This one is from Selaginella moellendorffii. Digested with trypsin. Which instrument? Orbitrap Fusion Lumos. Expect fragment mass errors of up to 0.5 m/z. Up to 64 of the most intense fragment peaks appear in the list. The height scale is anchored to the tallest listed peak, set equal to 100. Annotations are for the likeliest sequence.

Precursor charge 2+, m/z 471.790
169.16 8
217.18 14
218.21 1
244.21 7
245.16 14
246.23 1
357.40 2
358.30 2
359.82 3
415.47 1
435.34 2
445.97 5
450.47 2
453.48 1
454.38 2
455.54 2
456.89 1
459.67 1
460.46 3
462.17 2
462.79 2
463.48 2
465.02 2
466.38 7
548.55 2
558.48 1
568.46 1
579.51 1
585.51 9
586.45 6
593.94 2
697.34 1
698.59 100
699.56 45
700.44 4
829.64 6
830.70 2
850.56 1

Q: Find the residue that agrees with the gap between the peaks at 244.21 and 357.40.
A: Gap: 113.19 | Match: leucine or isoleucine (L/I) | Residue mass: 113.08

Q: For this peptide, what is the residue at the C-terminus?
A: Lysine [K].

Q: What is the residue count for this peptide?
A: 8 residues.

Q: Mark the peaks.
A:
  244.21 y2 +PK
  357.40 y3 +I
  585.51 y5 +DL
  698.59 y6 +L
  829.64 y7 +M
  245.16 b2 +LM
  358.30 b3 +L
  586.45 b5 +DL
  217.18 a2
  462.79 parent-H2O(2+)
  830.70 y7 iso1

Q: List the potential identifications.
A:
- LMLDLIPK (high, 98%)

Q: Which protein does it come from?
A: Peptidase M1 leukotriene A4 hydrolase/aminopeptidase C-terminal domain-containing protein (SELMODRAFT_439355, D8R3U3), residues 910 to 917; it is shared, with other genes numbering 4.

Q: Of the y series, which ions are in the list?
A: y2, y3, y5, y6 and y7.

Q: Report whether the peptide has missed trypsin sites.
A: No, none.